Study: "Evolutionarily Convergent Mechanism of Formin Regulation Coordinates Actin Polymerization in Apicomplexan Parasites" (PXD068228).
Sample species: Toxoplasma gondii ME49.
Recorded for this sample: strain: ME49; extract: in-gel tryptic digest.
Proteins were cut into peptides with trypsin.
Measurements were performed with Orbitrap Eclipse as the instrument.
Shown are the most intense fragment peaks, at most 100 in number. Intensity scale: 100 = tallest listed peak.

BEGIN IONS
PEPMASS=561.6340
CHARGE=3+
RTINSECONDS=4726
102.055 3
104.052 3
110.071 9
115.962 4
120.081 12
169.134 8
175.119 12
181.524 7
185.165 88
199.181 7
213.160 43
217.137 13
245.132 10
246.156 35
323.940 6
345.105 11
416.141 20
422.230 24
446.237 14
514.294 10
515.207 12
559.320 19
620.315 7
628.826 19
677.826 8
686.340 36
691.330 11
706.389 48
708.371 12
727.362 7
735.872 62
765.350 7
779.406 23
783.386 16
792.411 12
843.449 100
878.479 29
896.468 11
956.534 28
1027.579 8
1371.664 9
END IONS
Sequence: VLVDDNAIHFIAEAR
Chance of being right: 99%
Could also be: none
Mods: none
Calculated monoisotopic mass: 1681.8788 Da
Precursor mass error: +0.8 ppm
Explained intensity: 78%
Backbone bonds with an ion: 12 of 14
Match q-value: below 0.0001
Observed mass: 1681.880 Da
Ions assigned:
102.055,imm. E
110.071,imm. H
120.081,imm. F
175.119,y_1
185.165,a_2
213.160,b_2
246.156,y_2
345.105,internal-DDN
416.141,internal-DDNA
422.230,y_7²⁺
446.237,y_4
514.294,y_9²⁺
559.320,y_5
620.315,y_11-NH3²⁺
628.826,y_11²⁺
677.826,y_12-NH3²⁺
686.340,y_12²⁺
706.389,y_6
727.362,b_7
735.872,y_13²⁺
792.411,y_14²⁺
843.449,y_7
956.534,y_8
1027.579,y_9
1371.664,y_12